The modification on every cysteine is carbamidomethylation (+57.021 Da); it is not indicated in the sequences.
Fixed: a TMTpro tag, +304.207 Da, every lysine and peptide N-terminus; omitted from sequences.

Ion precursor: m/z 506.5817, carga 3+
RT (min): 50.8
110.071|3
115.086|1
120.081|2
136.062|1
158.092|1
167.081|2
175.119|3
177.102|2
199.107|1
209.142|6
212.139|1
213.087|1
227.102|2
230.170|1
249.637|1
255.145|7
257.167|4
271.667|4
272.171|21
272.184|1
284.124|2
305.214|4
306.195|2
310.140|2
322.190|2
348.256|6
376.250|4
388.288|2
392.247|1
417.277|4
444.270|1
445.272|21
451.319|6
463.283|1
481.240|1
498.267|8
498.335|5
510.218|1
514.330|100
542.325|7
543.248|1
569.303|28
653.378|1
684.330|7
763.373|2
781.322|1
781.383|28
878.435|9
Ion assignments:
569.303	y5
781.383	y7
272.171	y2
445.272	b2-H3PO4
878.435	y8
498.267	y4
542.325	b3-H3PO4
255.145	y2-NH3
684.330	y6
348.256	a1
305.214	intact tag
376.250	b1
175.119	y1
284.124	internal PDA
310.140	internal PPD
227.102	internal PE
763.373	y7-H2O
213.087	internal PD
199.107	internal PE-CO
543.248	b2
481.240	y4-NH3
510.218	internal PDAPE
158.092	y1-NH3
249.637	y4 2+
Proposed peptides: {"AS[Phospho]PPPDAPEPR": "99%"}
PTMs: phosphorylation on S2; Chemical formula: C57[13C]7H102N15[15N]2O23P; Monoisotopic mass: 1516.7248 Da; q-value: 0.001; Measured neutral mass: 1516.723 Da

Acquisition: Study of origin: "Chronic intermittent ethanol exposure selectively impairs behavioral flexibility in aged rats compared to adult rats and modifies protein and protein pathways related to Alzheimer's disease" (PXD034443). Sample origin: Rattus norvegicus. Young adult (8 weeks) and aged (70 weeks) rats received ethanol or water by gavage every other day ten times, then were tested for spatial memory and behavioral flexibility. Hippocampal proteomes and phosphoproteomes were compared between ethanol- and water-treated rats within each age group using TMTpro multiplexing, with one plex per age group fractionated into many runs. Protein cleavage by trypsin. Run on Q Exactive HF.